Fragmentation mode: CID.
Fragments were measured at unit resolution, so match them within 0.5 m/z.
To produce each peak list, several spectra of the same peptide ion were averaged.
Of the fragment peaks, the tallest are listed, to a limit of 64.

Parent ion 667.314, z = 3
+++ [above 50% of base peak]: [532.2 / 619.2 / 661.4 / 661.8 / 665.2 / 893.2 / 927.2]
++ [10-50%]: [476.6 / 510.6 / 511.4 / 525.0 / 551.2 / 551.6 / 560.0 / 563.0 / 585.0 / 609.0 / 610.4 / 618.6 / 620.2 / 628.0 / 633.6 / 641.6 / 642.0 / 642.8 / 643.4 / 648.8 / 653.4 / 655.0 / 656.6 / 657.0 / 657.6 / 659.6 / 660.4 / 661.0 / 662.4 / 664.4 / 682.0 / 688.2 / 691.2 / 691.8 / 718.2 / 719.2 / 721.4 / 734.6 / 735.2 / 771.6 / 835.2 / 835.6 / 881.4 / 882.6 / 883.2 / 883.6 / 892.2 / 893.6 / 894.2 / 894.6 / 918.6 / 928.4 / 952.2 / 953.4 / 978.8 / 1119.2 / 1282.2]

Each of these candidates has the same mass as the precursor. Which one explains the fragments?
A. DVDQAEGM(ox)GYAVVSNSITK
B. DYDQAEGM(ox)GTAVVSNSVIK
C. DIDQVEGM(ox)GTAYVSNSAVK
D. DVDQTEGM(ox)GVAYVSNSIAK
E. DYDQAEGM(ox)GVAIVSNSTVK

Option D. Matches among the b and y ions: 5 for A, 1 for B, 0 for C, 16 for D and 2 for E.

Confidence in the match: 99%
Labelled peaks: 619.2 [y6], 532.2 [y5], 661.4 [p-H2O^3+], 893.2 [y17^2+], 927.2 [b18^2+], 691.2 [b13^2+], 734.6 [b14^2+], 718.2 [y7], 641.6 [b12^2+], 620.2 [y6 isotope], 881.4 [y8], 657.0 [y13^2+], 525.0 [b10^2+], 688.2 [b6], 560.0 [b11^2+], 476.6 [y9^2+], 892.2 [b8], 835.2 [b16^2+], 1119.2 [b11], 721.4 [y14^2+], 551.2 [b11-H2O^2+]